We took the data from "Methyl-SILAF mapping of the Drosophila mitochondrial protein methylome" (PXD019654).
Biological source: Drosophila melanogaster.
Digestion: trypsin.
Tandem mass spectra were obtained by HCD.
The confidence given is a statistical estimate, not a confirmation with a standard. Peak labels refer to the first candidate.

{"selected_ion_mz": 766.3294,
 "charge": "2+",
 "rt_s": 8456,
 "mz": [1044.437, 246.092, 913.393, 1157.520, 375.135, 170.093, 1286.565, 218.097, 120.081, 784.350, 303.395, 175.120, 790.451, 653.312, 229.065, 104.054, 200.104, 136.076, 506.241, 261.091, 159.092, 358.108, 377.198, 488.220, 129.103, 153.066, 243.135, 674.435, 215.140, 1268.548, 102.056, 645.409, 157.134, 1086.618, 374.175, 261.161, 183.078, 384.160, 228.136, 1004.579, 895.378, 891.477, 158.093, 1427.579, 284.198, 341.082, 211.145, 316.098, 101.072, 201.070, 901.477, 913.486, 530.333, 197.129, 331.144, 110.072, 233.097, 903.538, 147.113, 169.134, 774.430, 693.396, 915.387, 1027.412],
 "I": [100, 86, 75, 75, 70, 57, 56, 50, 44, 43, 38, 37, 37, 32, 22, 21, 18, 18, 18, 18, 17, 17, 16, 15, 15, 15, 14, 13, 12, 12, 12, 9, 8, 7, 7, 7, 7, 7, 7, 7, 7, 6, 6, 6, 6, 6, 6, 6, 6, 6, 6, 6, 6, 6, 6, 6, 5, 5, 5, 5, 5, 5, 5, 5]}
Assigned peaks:
102.056  imm. E
104.054  imm. M
120.081  imm. F
158.093  y1-NH3
175.120  y1
215.140  internal-EL-CO
218.097  a2
229.065  b2-NH3
233.097  internal-ME-CO
243.135  internal-EL
246.092  b2
261.091  internal-ME
358.108  b3-NH3
374.175  internal-MEL
375.135  b3
377.198  y3
488.220  b4
506.241  y4
653.312  y5
784.350  y6
895.378  y7-H2O
913.393  y7
1027.412  y8-NH3
1044.437  y8
1157.520  y9
1268.548  y10-H2O
1286.565  y10
Interpretation: NMELMEMFEAMR [99%]
Elemental formula: C63H102N16O20S4 | Share of listed intensity explained: 68% | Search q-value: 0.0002 | Source protein: Probable cytochrome P450 12a4, mitochondrial (Cyp12a4, Q9VE00) | Organism: Drosophila melanogaster